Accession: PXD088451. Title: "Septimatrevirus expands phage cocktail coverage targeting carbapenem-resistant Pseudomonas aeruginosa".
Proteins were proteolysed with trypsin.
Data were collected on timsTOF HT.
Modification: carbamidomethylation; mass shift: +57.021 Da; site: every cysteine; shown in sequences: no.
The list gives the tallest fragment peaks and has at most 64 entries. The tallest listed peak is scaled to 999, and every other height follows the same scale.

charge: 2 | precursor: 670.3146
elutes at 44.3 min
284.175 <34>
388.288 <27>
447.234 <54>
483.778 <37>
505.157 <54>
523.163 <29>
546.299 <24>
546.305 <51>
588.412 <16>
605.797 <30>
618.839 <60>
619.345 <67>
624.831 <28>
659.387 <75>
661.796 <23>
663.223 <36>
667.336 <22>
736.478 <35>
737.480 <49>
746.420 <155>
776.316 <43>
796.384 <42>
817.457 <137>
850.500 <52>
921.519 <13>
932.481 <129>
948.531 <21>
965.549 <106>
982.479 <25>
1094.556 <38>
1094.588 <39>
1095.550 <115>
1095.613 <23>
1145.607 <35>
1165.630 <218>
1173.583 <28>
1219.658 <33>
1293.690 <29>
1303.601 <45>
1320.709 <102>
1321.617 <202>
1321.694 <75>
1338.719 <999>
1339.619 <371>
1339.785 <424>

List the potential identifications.
* EDYDASLVYHK [confident]

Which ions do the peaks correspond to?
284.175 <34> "y2"
388.288 <27> "unassigned"
447.234 <54> "y3"
483.778 <37> "unassigned"
505.157 <54> "b4-H2O"
523.163 <29> "b4"
546.299 <24> "unassigned"
546.305 <51> "y4"
588.412 <16> "unassigned"
605.797 <30> "y10++"
618.839 <60> "unassigned"
619.345 <67> "unassigned"
624.831 <28> "unassigned"
659.387 <75> "y5"
661.796 <23> "precursor-NH3++"
663.223 <36> "b6-H2O"
667.336 <22> "unassigned"
736.478 <35> "unassigned"
737.480 <49> "unassigned"
746.420 <155> "y6"
776.316 <43> "b7-H2O"
796.384 <42> "unassigned"
817.457 <137> "y7"
850.500 <52> "unassigned"
921.519 <13> "unassigned"
932.481 <129> "y8"
948.531 <21> "unassigned"
965.549 <106> "unassigned"
982.479 <25> "unassigned"
1094.556 <38> "unassigned"
1094.588 <39> "unassigned"
1095.550 <115> "y9"
1095.613 <23> "unassigned"
1145.607 <35> "unassigned"
1165.630 <218> "unassigned"
1173.583 <28> "unassigned"
1219.658 <33> "unassigned"
1293.690 <29> "unassigned"
1303.601 <45> "unassigned"
1320.709 <102> "unassigned"
1321.617 <202> "unassigned"
1321.694 <75> "unassigned"
1338.719 <999> "unassigned"
1339.619 <371> "precursor"
1339.785 <424> "unassigned"